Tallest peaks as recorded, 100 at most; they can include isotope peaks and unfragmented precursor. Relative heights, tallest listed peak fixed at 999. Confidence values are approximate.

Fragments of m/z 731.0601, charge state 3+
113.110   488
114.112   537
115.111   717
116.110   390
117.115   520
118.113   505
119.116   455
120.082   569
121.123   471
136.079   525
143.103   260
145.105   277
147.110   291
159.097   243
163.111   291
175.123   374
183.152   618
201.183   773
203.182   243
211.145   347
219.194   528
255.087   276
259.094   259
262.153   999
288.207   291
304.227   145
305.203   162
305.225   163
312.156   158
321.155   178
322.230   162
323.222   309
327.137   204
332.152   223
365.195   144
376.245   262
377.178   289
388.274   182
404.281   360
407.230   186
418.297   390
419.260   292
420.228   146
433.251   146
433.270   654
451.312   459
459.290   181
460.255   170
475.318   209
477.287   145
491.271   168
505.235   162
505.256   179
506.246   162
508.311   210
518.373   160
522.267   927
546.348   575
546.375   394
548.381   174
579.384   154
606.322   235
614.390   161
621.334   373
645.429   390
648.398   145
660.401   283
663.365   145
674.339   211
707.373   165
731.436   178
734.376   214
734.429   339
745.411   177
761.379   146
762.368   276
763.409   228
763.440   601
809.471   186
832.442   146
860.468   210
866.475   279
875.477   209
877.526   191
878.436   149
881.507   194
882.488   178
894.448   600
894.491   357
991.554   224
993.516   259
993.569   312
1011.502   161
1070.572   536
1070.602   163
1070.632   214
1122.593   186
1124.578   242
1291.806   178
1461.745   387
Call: [iTRAQ8plex]-LGGSSGMVQPLVSPLSN[Deamidated]SR
Certainty: 98%
Modifications: an iTRAQ 8-plex tag on the N-terminus and deamidation on N17 | Elemental formula: C86[13C]7H159N26[15N]O31S | Calculated monoisotopic mass: 2190.1621 Da | Share of listed intensity explained: 27% | Bonds covered: 9 of 18
Marked peaks: 113.110 tag reporter; 114.112 tag reporter; 115.111 tag reporter; 116.110 tag reporter; 117.115 tag reporter; 118.113 tag reporter; 119.116 tag reporter; 121.123 tag reporter; 262.153 y2; 377.178 y3; 418.297 b1; 475.318 b2; 674.339 y6; 734.376 y14-H2O++; 745.411 b6-H2O; 761.379 y7; 763.440 b6; 878.436 y18-H2O++; 993.516 b8; 1070.572 y10

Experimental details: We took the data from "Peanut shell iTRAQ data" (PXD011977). Sample species: Arachis hypogaea. Recorded for this sample: run type: fraction series; material: shell; extract: high-pH reversed-phase peptide fraction; itraq channels: mixed treatment conditions. Peptides were generated by digestion with trypsin. The mass spectrometer was TripleTOF 5600.